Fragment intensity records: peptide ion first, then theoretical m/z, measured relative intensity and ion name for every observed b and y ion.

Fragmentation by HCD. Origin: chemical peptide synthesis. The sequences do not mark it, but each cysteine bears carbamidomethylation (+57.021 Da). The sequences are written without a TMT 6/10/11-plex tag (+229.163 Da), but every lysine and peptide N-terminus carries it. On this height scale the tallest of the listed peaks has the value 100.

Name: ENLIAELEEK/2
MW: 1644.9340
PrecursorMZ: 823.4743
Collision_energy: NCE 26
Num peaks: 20
359.2128 45 b1+
376.2757 56 y1+
473.2557 27 b2+
474.2660 2 y6++
505.3183 52 y2+
586.3398 65 b3+
587.3500 9 y8++
634.3609 34 y3+
699.4238 92 b4+
747.4450 54 y4+
770.4610 39 b5+
876.4876 37 y5+
899.5035 52 b6+
947.5247 100 y6+
1012.5876 24 b7+
1060.6088 39 y7+
1141.6302 32 b8+
1173.6929 14 y8+
1270.6729 33 b9+
1287.7357 28 y9+

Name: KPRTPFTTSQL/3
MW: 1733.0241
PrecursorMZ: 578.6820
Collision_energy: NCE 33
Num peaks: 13
132.1019 42 y1+
260.1605 17 y2+
294.2177 14 b1++
347.1925 7 y3+
420.7946 3 b3++
471.3185 5 b4++
587.4281 6 b1+
593.3790 15 b6++
643.9029 36 b7++
694.4268 71 b8++
737.9427 100 b9++
801.9720 59 b10++
1147.6106 2 y10+

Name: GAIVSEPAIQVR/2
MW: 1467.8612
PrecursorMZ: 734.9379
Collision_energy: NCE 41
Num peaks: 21
175.1190 56 y1+
274.1874 10 y2+
287.1917 34 b1+
358.2288 82 b2+
402.2459 9 y3+
471.3128 70 b3+
515.3300 6 y4+
570.3813 50 b4+
586.3671 1 y5+
657.4133 36 b5+
683.4199 100 y6+
786.4559 80 b6+
812.4625 9 y7+
883.5087 10 b7+
899.4945 26 y8+
954.5458 40 b8+
998.5629 27 y9+
1067.6299 8 b9+
1111.6470 14 y10+
1182.6841 9 y11+
1195.6884 3 b10+

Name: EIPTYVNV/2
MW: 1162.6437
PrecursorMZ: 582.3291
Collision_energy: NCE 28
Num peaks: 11
118.0863 3 y1+
232.1292 52 y2+
331.1976 7 y3+
359.2128 6 b1+
472.2969 34 b2+
494.2609 3 y4+
569.3496 3 b3+
670.3973 47 b4+
833.4606 100 b5+
932.5291 47 b6+
1046.5720 4 b7+

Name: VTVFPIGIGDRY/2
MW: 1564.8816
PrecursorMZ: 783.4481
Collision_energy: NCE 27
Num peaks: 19
329.2386 76 b1+
338.1823 70 y2+
430.2863 26 b2+
510.2307 8 y4+
529.3547 59 b3+
623.3148 3 y5+
676.4232 86 b4+
680.3362 14 y6+
692.9111 54 b11++
793.4203 4 y7+
886.5599 28 b6+
890.4730 70 y8+
943.5814 18 b7+
1037.5415 60 y9+
1056.6655 18 b8+
1113.6869 3 b9+
1136.6099 21 y10+
1228.7139 44 b10+
1237.6576 100 y11+

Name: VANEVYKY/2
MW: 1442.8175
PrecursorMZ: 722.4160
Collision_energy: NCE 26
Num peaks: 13
329.2386 52 b1+
400.2757 26 b2+
514.3187 11 b3+
539.3391 20 y2+
631.8791 100 b7++
643.3613 42 b4+
702.4024 43 y3+
742.4297 34 b5+
801.4708 36 y4+
905.4930 25 b6+
930.5134 15 y5+
1044.5563 35 y6+
1115.5934 93 y7+